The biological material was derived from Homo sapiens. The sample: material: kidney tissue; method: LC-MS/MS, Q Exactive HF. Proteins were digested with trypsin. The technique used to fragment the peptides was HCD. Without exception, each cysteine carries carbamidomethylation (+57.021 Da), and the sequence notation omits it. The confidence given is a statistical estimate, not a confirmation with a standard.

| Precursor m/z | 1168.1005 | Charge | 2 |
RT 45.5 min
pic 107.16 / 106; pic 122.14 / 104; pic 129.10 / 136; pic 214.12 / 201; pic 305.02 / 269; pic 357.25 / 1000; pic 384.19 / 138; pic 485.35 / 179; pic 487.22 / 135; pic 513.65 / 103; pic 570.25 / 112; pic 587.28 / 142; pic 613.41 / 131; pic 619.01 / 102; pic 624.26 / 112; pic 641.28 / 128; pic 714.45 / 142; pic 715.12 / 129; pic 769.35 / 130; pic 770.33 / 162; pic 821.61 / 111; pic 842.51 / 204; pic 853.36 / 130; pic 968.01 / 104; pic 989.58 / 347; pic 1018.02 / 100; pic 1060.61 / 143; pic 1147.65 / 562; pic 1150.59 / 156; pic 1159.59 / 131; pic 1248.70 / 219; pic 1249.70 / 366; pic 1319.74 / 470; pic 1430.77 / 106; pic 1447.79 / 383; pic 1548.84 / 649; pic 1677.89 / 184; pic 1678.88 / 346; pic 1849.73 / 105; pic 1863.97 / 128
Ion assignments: 357.25 (y3+), 1548.84 (y14+), 1147.65 (y10+), 1319.74 (y12+), 1447.79 (y13+), 989.58 (y8+), 1248.70 (y11+), 842.51 (y7+), 214.12 (b2+), 1677.89 (y15+), 485.35 (y4+), 770.33 (b8-NH3+), 1060.61 (y9+), 714.45 (y6+), 587.28 (b6+), 384.19 (b4-H2O+), 129.10 (y1-H2O+), 613.41 (y5+), 1159.59 (p-NH3++), 769.35 (b8-H2O+), 641.28 (b7-NH3+), 570.25 (b6-NH3+), 1430.77 (y13-NH3+)
First choice: VNSTANAETQATSAFQTQKPLK
Certainty: 0.99
Runners-up: -
Mass error: +2.1 ppm
Intensity explained: 70%
Source protein: Retinoblastoma-associated protein (RB1, P06400)
Location: 622-643
Protein's organism: Homo sapiens
Measured neutral mass: 2334.186 Da